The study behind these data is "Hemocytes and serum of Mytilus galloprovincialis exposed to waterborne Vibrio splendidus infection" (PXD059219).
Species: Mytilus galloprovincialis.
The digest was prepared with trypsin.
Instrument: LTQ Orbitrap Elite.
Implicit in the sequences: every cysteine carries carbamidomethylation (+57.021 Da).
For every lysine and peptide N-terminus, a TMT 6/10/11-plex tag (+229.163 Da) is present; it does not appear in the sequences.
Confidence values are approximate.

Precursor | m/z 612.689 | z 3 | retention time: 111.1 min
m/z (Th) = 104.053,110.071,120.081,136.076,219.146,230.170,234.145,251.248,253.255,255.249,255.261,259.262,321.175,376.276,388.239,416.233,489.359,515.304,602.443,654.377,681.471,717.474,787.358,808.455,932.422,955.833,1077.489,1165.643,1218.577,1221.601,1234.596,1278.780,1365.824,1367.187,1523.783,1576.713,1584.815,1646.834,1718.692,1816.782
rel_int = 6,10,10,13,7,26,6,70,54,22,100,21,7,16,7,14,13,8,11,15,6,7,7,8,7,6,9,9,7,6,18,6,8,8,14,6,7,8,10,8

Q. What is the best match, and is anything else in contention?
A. GEVRPGMYDILK, probability 99%

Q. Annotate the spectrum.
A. [(104.05, "Imm-M"), (136.08, "Imm-Y"), (230.17, "whole tag"), (376.28, "y1"), (388.24, "a2"), (416.23, "b2"), (489.36, "y2"), (515.30, "b3"), (602.44, "y3"), (654.38, "b4-NH3"), (717.47, "y4"), (808.46, "b6-NH3"), (1165.64, "y8"), (1234.60, "b9")]

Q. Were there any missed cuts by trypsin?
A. Zero.

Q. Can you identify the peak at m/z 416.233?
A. The ion at m/z 416.233 is b2, corresponding to the first 2 residues (GE), charge 1+.